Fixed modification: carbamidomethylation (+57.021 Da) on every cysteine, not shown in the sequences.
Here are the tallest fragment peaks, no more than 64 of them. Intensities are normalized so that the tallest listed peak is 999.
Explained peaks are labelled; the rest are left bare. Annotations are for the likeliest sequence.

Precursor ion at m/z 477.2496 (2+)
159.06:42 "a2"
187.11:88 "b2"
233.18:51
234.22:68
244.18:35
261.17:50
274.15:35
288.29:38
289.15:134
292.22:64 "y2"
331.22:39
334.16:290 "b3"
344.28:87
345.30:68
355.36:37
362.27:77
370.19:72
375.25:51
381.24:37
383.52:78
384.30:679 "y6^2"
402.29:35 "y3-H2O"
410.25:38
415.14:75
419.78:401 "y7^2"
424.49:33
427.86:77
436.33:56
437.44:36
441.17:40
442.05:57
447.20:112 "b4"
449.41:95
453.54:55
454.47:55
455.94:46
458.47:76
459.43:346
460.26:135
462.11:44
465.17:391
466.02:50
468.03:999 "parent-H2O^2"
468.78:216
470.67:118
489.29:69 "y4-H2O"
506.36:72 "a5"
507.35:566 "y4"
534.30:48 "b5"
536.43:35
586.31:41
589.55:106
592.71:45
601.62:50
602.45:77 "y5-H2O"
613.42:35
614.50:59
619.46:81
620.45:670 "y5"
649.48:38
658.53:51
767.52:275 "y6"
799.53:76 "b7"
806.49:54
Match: DAFLSQHK(+8) (prob. 0.99)
Mass error: -1.2 ppm
Share of listed intensity explained: 56%
Bond coverage: 7 of 7
Protein match: Penicillin binding protein 2 (pbpB, A0A0H3KCS5)
Organism: Staphylococcus aureus
Measured neutral mass: 952.485 Da
Order not shown by the fragments: none

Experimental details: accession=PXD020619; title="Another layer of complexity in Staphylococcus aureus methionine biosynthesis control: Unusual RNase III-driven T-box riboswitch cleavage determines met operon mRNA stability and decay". Species: Staphylococcus aureus subsp. aureus str. Newman. For digestion, trypsin was used. Fragmentation used: CID. Expect fragment mass errors of up to 0.5 m/z.